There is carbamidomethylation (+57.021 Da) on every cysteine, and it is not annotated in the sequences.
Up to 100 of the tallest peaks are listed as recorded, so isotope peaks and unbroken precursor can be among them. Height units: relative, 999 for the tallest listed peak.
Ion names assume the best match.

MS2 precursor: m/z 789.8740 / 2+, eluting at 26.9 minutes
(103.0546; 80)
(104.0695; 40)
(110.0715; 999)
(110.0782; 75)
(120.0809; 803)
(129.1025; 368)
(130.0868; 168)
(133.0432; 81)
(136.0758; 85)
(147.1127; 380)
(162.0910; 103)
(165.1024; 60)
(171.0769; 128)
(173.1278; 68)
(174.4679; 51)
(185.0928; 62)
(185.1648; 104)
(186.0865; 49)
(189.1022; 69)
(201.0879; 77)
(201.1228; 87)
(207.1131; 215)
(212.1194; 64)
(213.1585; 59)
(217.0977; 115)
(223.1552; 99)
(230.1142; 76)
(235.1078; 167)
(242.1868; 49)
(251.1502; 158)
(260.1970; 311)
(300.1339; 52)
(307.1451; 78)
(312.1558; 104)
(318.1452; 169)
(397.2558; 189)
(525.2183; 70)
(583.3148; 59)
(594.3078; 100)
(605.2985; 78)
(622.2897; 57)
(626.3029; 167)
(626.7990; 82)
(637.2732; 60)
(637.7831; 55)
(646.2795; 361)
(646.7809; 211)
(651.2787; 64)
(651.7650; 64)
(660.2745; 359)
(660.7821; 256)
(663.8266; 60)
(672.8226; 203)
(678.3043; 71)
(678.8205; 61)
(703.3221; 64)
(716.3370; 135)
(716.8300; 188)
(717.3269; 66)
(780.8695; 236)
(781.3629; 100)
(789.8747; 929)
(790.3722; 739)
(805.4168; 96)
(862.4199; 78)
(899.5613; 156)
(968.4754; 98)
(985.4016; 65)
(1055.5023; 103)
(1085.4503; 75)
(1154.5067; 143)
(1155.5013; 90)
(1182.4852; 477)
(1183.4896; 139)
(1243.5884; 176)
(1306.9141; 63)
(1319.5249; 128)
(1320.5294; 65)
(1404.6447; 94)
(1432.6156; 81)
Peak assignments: 110.07 immonium H; 120.08 immonium F; 129.10 y1-18; 130.09 y1-17; 136.08 immonium Y; 147.11 y1; 173.13 int(SL-28); 201.12 int(SL); 207.11 a2; 217.10 b2-18; 223.16 int(HL-28); 235.11 b2; 242.19 y2-18; 251.15 int(HL); 260.20 y2; 318.15 b3-18; 397.26 y3; 605.30 y5; 622.29 y11(2+); 651.28 b12-18(2+); 660.27 b12(2+); 660.78 b12(2+)+i; 663.83 y12-18(2+); 672.82 y12(2+); 716.34 y13(2+); 716.83 b13(2+); 717.33 b13(2+)+i; 780.87 precursor-18(2+); 789.87 precursor(2+); 790.37 precursor(2+)+i; 805.42 y7; 968.48 y8; 1055.50 y9; 1182.49 b11; 1183.49 b11+i; 1243.59 y11; 1319.52 b12; 1320.53 b12+i; 1432.62 b13
Ranking:
1. FSTSTSYSLGEHLK and a sodium ion in place of a proton (+21.982 Da), position not fixed by the fragments (confidence 90%)
Organism: Salmo salar

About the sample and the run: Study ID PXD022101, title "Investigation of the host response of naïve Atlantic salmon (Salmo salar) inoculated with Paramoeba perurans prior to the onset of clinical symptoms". Derived from Salmo salar. Conditions of this sample: material: blood serum. Protease: trypsin. The peptide ions were fragmented by HCD; the mass spectrometer was Q Exactive.